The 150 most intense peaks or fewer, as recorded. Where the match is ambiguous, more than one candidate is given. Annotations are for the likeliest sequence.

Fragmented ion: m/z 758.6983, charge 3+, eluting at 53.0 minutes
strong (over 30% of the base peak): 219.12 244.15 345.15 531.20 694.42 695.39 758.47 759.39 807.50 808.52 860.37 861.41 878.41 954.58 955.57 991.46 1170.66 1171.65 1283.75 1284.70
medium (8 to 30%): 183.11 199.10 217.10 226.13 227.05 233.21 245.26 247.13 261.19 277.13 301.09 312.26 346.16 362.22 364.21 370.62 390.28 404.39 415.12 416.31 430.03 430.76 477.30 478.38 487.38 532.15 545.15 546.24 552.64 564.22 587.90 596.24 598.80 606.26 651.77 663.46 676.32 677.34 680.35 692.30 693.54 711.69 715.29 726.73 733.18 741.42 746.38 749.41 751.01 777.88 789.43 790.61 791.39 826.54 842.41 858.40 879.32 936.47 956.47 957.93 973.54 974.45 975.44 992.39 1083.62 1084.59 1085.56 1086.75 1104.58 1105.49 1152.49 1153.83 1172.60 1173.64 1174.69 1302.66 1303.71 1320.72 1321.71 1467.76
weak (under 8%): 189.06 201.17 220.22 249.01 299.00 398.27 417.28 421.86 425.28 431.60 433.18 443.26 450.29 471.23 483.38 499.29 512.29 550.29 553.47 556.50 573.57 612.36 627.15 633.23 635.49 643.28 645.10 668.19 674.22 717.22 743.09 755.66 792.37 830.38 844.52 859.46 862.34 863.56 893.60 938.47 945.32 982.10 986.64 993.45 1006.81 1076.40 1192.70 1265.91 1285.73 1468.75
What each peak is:
  694.42 y6
  1170.66 y10
  244.15 y2
  1171.65 y10 M+1
  954.58 y8
  807.50 y7
  860.37 b8-H2O
  345.15 y3
  695.39 y6 M+1
  991.46 b9
  878.41 b8
  219.12 a2
  808.52 y7 M+1
  1283.75 y11
  861.41 b8-H2O M+1
  531.20 y5
  1083.62 y9
  992.39 b9 M+1
  973.54 b9-H2O
  416.31 y4
  791.39 b7
  247.13 b2
  879.32 b8 M+1
  1084.59 y9 M+1
  606.26 b5
  1104.58 b10
  1320.72 b12
  404.39 y7^2
  532.15 y5 M+1
  1302.66 b12-H2O
  362.22 b3
  1303.71 b12-H2O M+1
  1467.76 b13
  663.46 b6
  792.37 b7 M+1
  417.28 y4 M+1
  398.27 y4-H2O
  1468.75 b13 M+1
Proposed peptide: VFDEDGQSLLSEFIYDATPK
Certainty: very high, 99%
Close rivals: none
Modified residues: none
Monoisotopic mass: 2273.0740 Da
Precursor error: -0.4 ppm
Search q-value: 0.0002
Precursor neutral mass: 2273.073 Da
Residues the ladder does not order: V1-F2, E4-D5, P19-K20

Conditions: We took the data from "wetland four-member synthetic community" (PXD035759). Recorded for this sample: organism: Ruminiclostridium cellulolyticum + Desulfovibrio vulgaris + Methanospirillum hungatei + Methanosaeta concilii; strain: H10 + Hildenborough + JF-1 + GP6; material: cells (quad-culture cell pellet); medium: modified VM medium with 10 g/L cellulose. Peptides were generated by digestion with trypsin. The instrument in this experiment was LTQ Orbitrap Elite; ions were fragmented by HCD. Expect fragment mass errors of up to 0.5 m/z.